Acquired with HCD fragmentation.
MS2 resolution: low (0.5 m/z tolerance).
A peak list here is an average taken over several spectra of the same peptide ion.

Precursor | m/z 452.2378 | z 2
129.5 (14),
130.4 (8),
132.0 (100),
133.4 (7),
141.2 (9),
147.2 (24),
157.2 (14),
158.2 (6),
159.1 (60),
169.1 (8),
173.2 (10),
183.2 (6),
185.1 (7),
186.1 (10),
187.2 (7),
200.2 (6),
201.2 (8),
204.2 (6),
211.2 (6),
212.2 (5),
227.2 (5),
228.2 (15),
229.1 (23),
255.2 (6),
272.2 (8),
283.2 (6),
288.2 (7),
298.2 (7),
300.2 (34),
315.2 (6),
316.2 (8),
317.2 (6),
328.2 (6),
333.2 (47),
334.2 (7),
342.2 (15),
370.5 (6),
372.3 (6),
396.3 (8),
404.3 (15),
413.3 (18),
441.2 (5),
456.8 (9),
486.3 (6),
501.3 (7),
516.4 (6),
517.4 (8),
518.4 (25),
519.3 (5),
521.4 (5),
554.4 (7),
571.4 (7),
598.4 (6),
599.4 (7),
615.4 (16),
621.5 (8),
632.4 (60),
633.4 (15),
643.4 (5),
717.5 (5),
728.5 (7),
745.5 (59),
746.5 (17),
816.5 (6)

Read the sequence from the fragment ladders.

Precursor m/z = 452.2378, charge = 2+, neutral mass = 902.461 Da.

We read the y series from the C-terminus, starting from water plus a proton (19.018):
y1 147.2: +128.2 = K/Q
y2 333.2: +186.0 = W
y3 404.3: +71.1 = A
y4 518.4: +114.1 = N
y5 632.4: +114.0 = N
y6 745.5: +113.1 = L/I
y7 816.5: +71.0 = A
From the last y ion up to MH+: 87.0 = S

b fragments, read from the N-terminus, starting with one proton (1.007):
b 272.2: +271.2 = possibly D + R (order not shown)
b 571.4: +299.2 = possibly L/I + W (order not shown)
Delta (MH+ - H2O - last b): 314.1 = possibly K/Q + W (order not shown)

SALNNAWK, calculated mass 902.461 Da, is the peptide that was matched. The ladders do not distinguish L from I or K from Q.

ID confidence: 99%
Peak identities:
141.2 → b2-H2O
147.2 → y1
272.2 → b3
315.2 → y2-H2O
316.2 → y2-NH3
333.2 → y2
404.3 → y3
501.3 → y4-NH3
518.4 → y4
519.3 → y4 isotope
554.4 → b6-NH3
571.4 → b6
615.4 → y5-NH3
632.4 → y5
633.4 → y5 isotope
728.5 → y6-NH3
745.5 → y6
746.5 → y6 isotope
816.5 → y7